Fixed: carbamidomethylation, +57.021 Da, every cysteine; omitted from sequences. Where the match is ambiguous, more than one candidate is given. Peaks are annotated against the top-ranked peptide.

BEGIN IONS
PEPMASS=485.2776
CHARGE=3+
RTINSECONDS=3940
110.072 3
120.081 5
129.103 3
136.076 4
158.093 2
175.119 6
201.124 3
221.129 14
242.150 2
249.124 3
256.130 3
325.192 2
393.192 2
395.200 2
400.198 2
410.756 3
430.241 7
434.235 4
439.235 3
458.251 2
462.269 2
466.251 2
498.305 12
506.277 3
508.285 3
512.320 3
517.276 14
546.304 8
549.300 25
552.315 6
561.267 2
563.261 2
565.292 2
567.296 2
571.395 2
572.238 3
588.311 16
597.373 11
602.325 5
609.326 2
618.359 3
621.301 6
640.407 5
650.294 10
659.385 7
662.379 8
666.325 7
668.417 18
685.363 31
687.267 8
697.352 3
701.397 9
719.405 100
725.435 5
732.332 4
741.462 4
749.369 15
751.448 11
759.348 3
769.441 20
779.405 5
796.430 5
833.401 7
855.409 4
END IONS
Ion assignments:
- y1-NH3+, 158.093
- y1+, 175.119
- PAS internal, 256.130
- y4+, 430.241
- b4+, 498.305
- y5+, 517.276
- b11-H2O++, 552.315
- y6+, 588.311
- b5+, 597.373
- b6+, 668.417
- y7+, 685.363
- b7-H2O+, 751.448
ID: LRLDVATPASPASR (confidence 99%)
PTMs: none
Matched intensity: 27%
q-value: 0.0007
Measured neutral mass: 1452.811 Da

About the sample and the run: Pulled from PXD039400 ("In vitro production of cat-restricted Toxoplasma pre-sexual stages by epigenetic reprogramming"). Species listed for the study: Homo sapiens and Toxoplasma gondii RH. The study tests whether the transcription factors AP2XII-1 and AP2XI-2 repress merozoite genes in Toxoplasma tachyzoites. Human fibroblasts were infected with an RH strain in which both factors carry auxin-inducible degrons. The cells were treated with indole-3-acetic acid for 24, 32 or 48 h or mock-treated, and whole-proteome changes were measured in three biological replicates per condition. The sample: strain: RH AP2XII-1 mAID / AP2XI-2 mAID; material: infected human foreskin fibroblast cells; genotype: AP2XII-1 and AP2XI-2 conditional double knockdown (auxin-inducible degron); treatment: indole-3-acetic acid (AP2 depletion); time: 48 h; medium: DMEM with 10% fetal bovine serum. The peptides result from digestion with trypsin. Run on Q Exactive HF.